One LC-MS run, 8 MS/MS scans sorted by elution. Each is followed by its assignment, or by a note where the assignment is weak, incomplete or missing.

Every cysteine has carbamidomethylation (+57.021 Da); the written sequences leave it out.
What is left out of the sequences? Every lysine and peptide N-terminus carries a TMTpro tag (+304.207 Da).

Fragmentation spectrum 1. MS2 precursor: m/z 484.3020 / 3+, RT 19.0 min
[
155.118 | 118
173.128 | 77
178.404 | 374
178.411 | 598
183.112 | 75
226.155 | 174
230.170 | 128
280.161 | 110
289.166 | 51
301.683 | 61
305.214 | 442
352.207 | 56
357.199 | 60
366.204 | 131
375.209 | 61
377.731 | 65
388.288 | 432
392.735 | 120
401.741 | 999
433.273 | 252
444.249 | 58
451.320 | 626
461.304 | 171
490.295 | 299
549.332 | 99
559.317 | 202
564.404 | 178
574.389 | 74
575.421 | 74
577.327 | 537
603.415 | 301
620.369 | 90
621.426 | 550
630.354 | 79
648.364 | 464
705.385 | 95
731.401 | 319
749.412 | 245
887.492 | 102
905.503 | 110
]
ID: unassigned

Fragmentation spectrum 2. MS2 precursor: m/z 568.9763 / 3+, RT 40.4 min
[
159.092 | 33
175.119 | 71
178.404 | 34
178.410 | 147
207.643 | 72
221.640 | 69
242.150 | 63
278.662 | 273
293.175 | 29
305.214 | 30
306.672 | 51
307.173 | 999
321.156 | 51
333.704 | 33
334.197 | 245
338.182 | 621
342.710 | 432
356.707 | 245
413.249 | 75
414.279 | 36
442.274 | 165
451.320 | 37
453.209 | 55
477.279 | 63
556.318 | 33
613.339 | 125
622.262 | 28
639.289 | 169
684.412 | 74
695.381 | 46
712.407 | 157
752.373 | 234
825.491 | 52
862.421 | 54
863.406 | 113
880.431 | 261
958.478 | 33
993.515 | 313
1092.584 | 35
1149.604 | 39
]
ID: HNGVIQLWDYR
P(correct): 0.99
Close rivals: none
Formula: C72[13C]7H118N20[15N]2O20
Bond coverage: 10 of 10
Residues whose order the peaks leave open: none
Marked peaks:
mz,ion
307.173,b3(2+)
338.182,y2
993.515,y7
278.662,b2(2+)
880.431,y6
356.707,b4(2+)
752.373,y5
639.289,y4
442.274,b1
712.407,b4
613.339,b3
863.406,y6-NH3
413.249,b5(2+)
684.412,a4
175.119,y1
221.640,b1(2+)
477.279,b6(2+)
242.150,int(IQ)
453.209,y3
862.421,y6-H2O
825.491,b5
321.156,y2-NH3
695.381,b4-NH3
1149.604,y9
414.279,a1
1092.584,y8
556.318,b2
159.092,immonium W
305.214,tag ion
622.262,y4-NH3

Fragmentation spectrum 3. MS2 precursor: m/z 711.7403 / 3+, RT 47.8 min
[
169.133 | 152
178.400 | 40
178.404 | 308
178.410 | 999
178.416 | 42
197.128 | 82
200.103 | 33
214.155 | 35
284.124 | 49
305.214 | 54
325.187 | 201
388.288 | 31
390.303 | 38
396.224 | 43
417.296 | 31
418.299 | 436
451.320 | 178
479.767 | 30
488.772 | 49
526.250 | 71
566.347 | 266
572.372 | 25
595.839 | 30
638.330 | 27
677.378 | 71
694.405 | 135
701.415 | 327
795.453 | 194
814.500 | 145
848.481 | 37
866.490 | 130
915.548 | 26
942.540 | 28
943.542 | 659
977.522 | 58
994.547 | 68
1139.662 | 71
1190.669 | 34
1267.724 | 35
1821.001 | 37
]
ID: LPGELEPVQATQN(deam)K
P(correct): 0.99
Close rivals: none
Formula: C82[13C]14H159N19[15N]4O30
Bond coverage: 11 of 13
Residues whose order the peaks leave open: P2-G3, P7-V8
Marked peaks:
mz,ion
943.542,b6
418.299,b1
701.415,b4
566.347,y2
325.187,int(PVQ)
795.453,y4
451.320,y1
169.133,int(PV-CO)
814.500,b5
694.405,y3
866.490,y5
197.128,int(PV)
1139.662,b8
526.250,int(PGELE)
677.378,y3-NH3
994.547,y6
977.522,y6-NH3
305.214,tag ion
488.772,y6-H2O(2+)
284.124,int(PGE)
396.224,int(PVQA)
390.303,a1
848.481,y5-H2O
1267.724,b9
1190.669,y8
200.103,int(QA)
595.839,y8(2+)
915.548,a6
572.372,b3

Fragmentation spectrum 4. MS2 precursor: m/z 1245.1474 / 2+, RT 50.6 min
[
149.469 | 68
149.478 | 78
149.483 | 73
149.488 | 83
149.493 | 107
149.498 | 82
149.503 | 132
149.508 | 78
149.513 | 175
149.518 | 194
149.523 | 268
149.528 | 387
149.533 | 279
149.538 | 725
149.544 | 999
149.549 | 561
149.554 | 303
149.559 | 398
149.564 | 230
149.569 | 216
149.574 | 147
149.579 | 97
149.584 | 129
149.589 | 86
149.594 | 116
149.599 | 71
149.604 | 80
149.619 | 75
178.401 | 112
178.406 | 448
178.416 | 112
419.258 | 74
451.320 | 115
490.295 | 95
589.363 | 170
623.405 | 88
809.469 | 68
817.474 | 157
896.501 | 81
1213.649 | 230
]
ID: NAVLDGADCIM(ox)LSGETAK
P(correct): 0.90
Close rivals: none
Formula: C92[13C]14H179N23[15N]4O36S2
Bond coverage: 8 of 17
Residues whose order the peaks leave open: L4-D5, G6-L12, G14-E15, T16-A17
Marked peaks:
mz,ion
589.363,b3
817.474,b5
451.320,y1
490.295,b2
623.405,y3
896.501,y6
419.258,b1
809.469,y5

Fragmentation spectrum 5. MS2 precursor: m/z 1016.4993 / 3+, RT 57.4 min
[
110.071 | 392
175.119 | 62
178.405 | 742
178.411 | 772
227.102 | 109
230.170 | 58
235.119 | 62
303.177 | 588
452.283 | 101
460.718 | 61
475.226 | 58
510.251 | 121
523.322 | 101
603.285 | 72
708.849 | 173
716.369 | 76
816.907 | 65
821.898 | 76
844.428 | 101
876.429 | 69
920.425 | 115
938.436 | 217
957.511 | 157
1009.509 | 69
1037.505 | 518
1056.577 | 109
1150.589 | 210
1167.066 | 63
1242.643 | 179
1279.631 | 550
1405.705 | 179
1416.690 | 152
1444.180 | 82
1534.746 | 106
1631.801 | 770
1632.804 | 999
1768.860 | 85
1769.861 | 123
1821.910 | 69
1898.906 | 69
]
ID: FACN(-nh3)GTVIEHPEYGEVIQLQGDQR
P(correct): 0.70
Close rivals: none
Marked peaks:
mz,ion
1632.804,y14 13C
1631.801,y14
303.177,y2
1279.631,b9
1037.505,b7
110.071,immonium H
938.436,b6
1150.589,b8
1405.705,y12
1242.643,y11
708.849,b10(2+)
957.511,y8
1416.690,b10
1769.861,y15 13C
920.425,b6-H2O
1056.577,y9
227.102,int(PE)
1534.746,y13
844.428,y7
452.283,b1
523.322,b2
1768.860,y15
716.369,y6
821.898,b12(2+)
603.285,y5
876.429,y15-NH3(2+)
1009.509,a7
235.119,int(HP)
175.119,y1
475.226,y4

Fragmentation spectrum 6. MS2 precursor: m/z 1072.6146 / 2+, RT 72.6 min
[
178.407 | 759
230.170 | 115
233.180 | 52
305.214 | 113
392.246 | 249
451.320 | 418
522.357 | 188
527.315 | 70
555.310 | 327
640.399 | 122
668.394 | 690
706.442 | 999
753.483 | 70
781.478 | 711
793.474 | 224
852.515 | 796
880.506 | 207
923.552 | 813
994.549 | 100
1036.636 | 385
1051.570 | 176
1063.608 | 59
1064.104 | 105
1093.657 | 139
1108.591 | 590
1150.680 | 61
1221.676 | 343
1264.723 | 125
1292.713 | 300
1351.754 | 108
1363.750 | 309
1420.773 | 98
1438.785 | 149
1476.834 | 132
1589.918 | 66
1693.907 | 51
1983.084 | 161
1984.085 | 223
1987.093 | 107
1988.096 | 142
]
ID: SYLLAALGGNSSPSAK
P(correct): 0.99
Close rivals: none
Formula: C83[13C]14H160N20[15N]4O29
Bond coverage: 14 of 15
Residues whose order the peaks leave open: P13-S14
Marked peaks:
mz,ion
706.442,y4
923.552,b6
852.515,b5
781.478,b4
668.394,b3
1108.591,y9
451.320,y1
1036.636,b7
1221.676,y10
555.310,b2
1363.750,y12
1292.713,y11
392.246,b1
793.474,y5
880.506,y6
522.357,y2
1051.570,y8
1438.785,b12
1093.657,b8
1476.834,y13
1264.723,b10
640.399,a3
305.214,tag ion
1351.754,b11
1064.104,prec-NH3(2+)
994.549,y7
1420.773,b12-H2O
527.315,a2
753.483,a4
1589.918,y14
1150.680,b9
1063.608,prec-H2O(2+)
1693.907,b15

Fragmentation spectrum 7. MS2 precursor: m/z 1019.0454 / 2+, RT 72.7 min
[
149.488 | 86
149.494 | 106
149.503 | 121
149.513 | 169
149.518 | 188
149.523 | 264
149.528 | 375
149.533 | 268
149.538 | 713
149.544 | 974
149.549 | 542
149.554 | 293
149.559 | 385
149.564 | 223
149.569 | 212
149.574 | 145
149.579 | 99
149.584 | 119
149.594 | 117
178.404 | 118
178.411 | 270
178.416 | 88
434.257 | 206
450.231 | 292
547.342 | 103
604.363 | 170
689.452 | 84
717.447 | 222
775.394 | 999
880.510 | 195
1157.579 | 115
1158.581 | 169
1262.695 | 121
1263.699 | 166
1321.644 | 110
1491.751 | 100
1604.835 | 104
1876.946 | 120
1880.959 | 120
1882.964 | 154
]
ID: ELGIYPAVDPLDSTSR
P(correct): 0.90
Close rivals: none
Formula: C84[13C]7H146N20[15N]2O30
Bond coverage: 7 of 15
Residues whose order the peaks leave open: P6-D9, P10-D12, S13-R16
Marked peaks:
mz,ion
775.394,y7
450.231,y4
717.447,b4
434.257,b1
880.510,b5
604.363,b3
1263.699,b9 13C
1262.695,b9
1157.579,y11
547.342,b2
689.452,a4

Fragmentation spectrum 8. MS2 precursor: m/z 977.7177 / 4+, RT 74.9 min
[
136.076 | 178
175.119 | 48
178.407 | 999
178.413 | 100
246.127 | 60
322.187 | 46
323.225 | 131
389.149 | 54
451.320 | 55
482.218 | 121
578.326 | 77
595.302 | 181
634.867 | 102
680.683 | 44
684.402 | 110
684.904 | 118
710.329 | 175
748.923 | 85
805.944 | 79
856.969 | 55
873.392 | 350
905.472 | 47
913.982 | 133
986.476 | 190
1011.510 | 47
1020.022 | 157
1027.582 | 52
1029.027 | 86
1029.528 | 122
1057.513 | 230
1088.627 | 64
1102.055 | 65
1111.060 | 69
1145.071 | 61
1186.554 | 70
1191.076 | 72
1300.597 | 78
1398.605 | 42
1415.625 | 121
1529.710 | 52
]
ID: NATLSVHQLVENTDETYCIDNEALYDICFR
P(correct): 0.99
Close rivals: none
Formula: C162[13C]7H260N42[15N]2O58S2
Bond coverage: 19 of 29
Residues whose order the peaks leave open: N1-H7, T13-D14, E15-T16, Y17-I19
Marked peaks:
mz,ion
873.392,y6
1057.513,y8
986.476,y7
595.302,y4
136.076,immonium Y
710.329,y5
1020.022,b16-H2O(2+)
913.982,b14(2+)
1029.528,b16(2+) 13C
1415.625,y11
482.218,y3
684.904,b10(2+) 13C
684.402,b10(2+)
634.867,b9(2+)
1029.027,b16(2+)
748.923,b11(2+)
805.944,b12(2+)
1300.597,y10
578.326,b8(2+)
1186.554,y9
389.149,int(CID)
1027.582,b7
175.119,y1
905.472,b14-NH3(2+)
322.187,y2
1398.605,y11-NH3

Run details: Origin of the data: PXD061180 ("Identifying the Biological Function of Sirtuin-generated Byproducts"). Sample: Homo sapiens. The study asks whether O-acetyl-ADP-ribose, a byproduct of sirtuin deacetylation, and related metabolites bind proteins. HCT116 cell lysates were treated with water or each metabolite, heated over a temperature gradient, and the soluble proteome was quantified in one TMTpro multiplex using a proteome integral solubility (PISA) assay. The runs are basic reversed-phase fractions of that single multiplex. Recorded for this sample: strain: HCT116; material: cell lysate; extract: soluble fraction after 48-58 °C heat gradient; multiplexed treatments: water control, O-acetyl-ADP-ribose, ADP-ribose, nicotinamide, NAD, AMP (1 mM each). Cleaved with trypsin. Instrument: Orbitrap Fusion Lumos; fragmentation: HCD.